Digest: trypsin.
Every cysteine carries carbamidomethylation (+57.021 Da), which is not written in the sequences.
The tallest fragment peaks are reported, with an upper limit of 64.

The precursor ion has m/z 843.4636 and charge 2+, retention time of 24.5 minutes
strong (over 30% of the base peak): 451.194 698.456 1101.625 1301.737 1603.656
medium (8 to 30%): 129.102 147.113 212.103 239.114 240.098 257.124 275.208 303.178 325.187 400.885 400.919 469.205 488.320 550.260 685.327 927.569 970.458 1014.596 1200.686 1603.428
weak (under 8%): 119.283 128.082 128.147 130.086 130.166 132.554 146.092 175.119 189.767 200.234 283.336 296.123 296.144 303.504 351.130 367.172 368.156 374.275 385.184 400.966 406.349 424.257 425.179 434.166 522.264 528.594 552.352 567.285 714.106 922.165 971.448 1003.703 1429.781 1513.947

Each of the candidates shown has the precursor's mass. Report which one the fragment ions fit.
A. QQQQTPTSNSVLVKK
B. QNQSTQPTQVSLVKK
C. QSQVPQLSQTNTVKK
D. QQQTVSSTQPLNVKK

QQQTVSSTQPLNVKK, candidate D. b and y ions matched to peaks: 7 for A, 3 for B, 3 for C and 12 for D.

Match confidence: 0.99
Identified fragments: y1 +K (147.113); y2 +K (275.208); y3 +V (374.275); y4 +N (488.320); y6 +PL (698.456); y8 +TQ (927.569); y9 +S (1014.596); y10 +S (1101.625); y11 +V (1200.686); y12 +T (1301.737); b2 +QQ (257.124); b3 +Q (385.184); y1-H2O (129.102); y1-NH3 (130.086); b2-H2O (239.114); b2-NH3 (240.098); b3-H2O (367.172); b3-NH3 (368.156); b4-NH3 (469.205); b5-H2O (567.285); b9-H2O (970.458); b9-NH3 (971.448); int(PLN) (325.187); int(PLNV) (424.257); int(PLNVK) (552.352)